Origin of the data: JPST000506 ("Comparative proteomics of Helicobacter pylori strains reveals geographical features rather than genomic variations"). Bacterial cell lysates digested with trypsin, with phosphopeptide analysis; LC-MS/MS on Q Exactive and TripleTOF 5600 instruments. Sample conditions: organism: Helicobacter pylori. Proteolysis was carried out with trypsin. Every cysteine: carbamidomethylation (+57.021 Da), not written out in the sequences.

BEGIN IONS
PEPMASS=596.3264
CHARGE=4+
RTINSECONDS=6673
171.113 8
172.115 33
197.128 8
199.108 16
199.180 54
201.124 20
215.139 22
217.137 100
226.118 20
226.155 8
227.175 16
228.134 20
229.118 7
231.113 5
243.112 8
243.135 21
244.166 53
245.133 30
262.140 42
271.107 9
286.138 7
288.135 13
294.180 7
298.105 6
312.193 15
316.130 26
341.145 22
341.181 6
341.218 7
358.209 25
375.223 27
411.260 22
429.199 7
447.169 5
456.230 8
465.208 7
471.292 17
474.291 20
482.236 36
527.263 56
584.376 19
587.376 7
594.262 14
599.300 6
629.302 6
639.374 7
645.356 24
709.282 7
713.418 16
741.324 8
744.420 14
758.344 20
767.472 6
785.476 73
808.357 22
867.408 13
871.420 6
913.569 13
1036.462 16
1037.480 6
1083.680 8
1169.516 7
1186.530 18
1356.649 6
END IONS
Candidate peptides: {"KDTHFEIEADIGLKPTIVLDK": "firm, 99%"}
Formula: C108H176N26O34 | Theoretical neutral mass: 2381.2842 Da | Mass error: -3.2 ppm | Share of listed intensity explained: 38% | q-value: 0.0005 | Neutral mass: 2381.276 Da
Explained peaks: 226.118 is b_2-H2O; 262.140 is y_2; 286.138 is int. DIG; 294.180 is int. PTI-H2O; 312.193 is int. PTI; 375.223 is y_3; 411.260 is int. PTIV; 429.199 is int. IEAD; 465.208 is b_4-NH3; 474.291 is y_4; 482.236 is b_4; 527.263 is int. HFEI; 587.376 is y_5; 629.302 is b_5; 639.374 is int. PTIVLD; 741.324 is b_6-NH3; 758.344 is b_6; 767.472 is y_7-H2O; 785.476 is y_7; 871.420 is b_7; 913.569 is y_8; 1083.680 is y_10; 1169.516 is b_10-NH3; 1186.530 is b_10; 1356.649 is b_12